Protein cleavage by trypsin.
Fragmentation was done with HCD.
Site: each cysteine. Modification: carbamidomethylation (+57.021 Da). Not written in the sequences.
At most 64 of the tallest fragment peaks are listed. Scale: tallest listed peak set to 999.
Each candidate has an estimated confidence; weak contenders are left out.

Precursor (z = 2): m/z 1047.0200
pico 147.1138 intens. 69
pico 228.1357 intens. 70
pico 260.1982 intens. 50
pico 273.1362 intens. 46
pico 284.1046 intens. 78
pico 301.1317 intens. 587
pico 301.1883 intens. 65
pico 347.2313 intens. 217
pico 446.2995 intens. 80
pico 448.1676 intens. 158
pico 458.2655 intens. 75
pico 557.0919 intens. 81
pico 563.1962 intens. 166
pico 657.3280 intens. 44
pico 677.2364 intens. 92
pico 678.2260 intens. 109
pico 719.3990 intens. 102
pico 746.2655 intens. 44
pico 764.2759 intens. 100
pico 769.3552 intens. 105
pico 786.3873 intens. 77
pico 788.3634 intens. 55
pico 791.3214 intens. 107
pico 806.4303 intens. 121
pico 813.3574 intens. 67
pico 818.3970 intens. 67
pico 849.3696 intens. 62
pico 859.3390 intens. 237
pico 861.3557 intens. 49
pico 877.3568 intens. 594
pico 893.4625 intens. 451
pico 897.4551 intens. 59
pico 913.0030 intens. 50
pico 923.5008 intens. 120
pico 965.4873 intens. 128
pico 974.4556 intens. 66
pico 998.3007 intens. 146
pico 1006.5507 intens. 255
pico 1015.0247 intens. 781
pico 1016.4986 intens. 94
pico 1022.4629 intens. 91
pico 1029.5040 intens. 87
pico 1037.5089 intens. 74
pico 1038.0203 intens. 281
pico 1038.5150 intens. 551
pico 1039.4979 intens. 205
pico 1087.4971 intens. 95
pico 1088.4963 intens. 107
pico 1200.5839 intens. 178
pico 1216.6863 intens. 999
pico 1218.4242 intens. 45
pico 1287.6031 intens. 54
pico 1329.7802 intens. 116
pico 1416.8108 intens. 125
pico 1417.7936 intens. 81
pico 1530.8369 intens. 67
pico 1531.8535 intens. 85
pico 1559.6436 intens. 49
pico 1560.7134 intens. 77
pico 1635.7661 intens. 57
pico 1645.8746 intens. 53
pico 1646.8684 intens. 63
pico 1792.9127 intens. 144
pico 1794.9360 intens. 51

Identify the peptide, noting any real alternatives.
YHM[Oxidation]DNSLPIISSGSEVSLK
Certainty: 99%

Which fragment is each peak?
147.1138 is y1; 260.1982 is y2; 273.1362 is a2; 301.1317 is b2; 347.2313 is y3; 446.2995 is y4; 448.1676 is b3; 563.1962 is b4; 677.2364 is b5; 719.3990 is y7; 746.2655 is b6-H2O; 764.2759 is b6; 806.4303 is y8; 813.3574 is b7-CH4SO; 859.3390 is b7-H2O; 877.3568 is b7; 893.4625 is y9; 965.4873 is y18^2; 1006.5507 is y10; 1015.0247 is parent-CH4SO^2; 1038.0203 is parent-H2O^2; 1038.5150 is parent-NH3^2; 1087.4971 is b9; 1088.4963 is b9 13C; 1200.5839 is b10; 1216.6863 is y12; 1287.6031 is b11; 1329.7802 is y13; 1416.8108 is y14; 1530.8369 is y15; 1531.8535 is y15 13C; 1645.8746 is y16; 1646.8684 is y16 13C; 1792.9127 is y17

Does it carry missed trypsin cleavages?
None.